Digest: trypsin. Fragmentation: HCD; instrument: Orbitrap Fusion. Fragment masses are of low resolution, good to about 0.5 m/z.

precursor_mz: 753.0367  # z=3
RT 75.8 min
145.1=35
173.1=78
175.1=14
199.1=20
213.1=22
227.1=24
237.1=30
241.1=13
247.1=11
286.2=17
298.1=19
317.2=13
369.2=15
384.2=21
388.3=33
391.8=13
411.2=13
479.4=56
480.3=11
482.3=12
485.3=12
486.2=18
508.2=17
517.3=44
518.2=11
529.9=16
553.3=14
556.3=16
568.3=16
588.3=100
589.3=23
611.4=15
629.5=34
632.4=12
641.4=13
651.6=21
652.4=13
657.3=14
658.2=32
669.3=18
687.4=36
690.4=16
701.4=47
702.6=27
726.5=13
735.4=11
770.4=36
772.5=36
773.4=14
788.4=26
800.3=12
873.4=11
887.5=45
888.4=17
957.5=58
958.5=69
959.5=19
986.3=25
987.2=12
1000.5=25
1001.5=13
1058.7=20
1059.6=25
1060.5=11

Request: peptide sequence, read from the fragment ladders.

Precursor: m/z 753.0367; charge: 3+; neutral mass: 2256.088 Da.

y series from the C-terminal end, starting value H2O + H+ (19.018):
y1 175.1: +156.1 = R
y3 317.2: +142.1 = maybe A + A
y4 388.3: +71.1 = A
y5 517.3: +129.0 = E
y6 588.3: +71.0 = A
y7 701.4: +113.1 = L/I
y8 772.5: +71.1 = A
y9 887.5: +115.0 = D
y10 958.5: +71.0 = A
y11 1059.6: +101.1 = T
Remainder from the last y ion to MH+: 1197.5 = an unassigned stretch

b series | from N-terminus | start H+ (1.007):
b2 237.1: +236.1 = a gap that could be H + V
b3 384.2: +147.1 = F
b4 485.3: +101.1 = T
b5 556.3: +71.0 = A
b6 687.4: +131.1 = M
b7 788.4: +101.0 = T
b9 1000.5: +212.1 = a gap that could be D + P, or L/I + V

Joining the ladders at b 1000.5 and y 1059.6: 198.0 = a gap that could be P + T, or V + V

Combined: [236.1 Da]FTAMT[212.1 Da][198.0 Da]TADALAEA[142.1 Da]R. These steps give only the mass of each gap. L = Leu or Ile.

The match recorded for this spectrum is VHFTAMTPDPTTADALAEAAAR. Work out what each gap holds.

236.1 = VH (calculated 236.127)
212.1 = PD (calculated 212.080)
198.0 = PT (calculated 198.100)
142.1 = AA (calculated 142.074)
Whole peptide: calculated 2256.084 Da, measured 2256.088.

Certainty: confident, 99%
Ion assignments: y1 175.1 | y3 317.2 | y4 388.3 | y5 517.3 | y6 588.3 | y7 701.4 | y8 772.5 | y9 887.5 | y10 958.5 | y11 1059.6 | y13 2+ 629.5 | y15 2+ 735.4 | b2 237.1 | b3 384.2 | b4 485.3 | b5 556.3 | b6 687.4 | b7 788.4 | b9 1000.5 | b6-H2O 669.3 | b12-H2O 2+ 641.4 | y5 13C 518.2 | y6 13C 589.3 | y7 13C 702.6 | y8 13C 773.4 | y9 13C 888.4 | y10 13C 959.5 | b9 13C 1001.5 | y11 13C 1060.5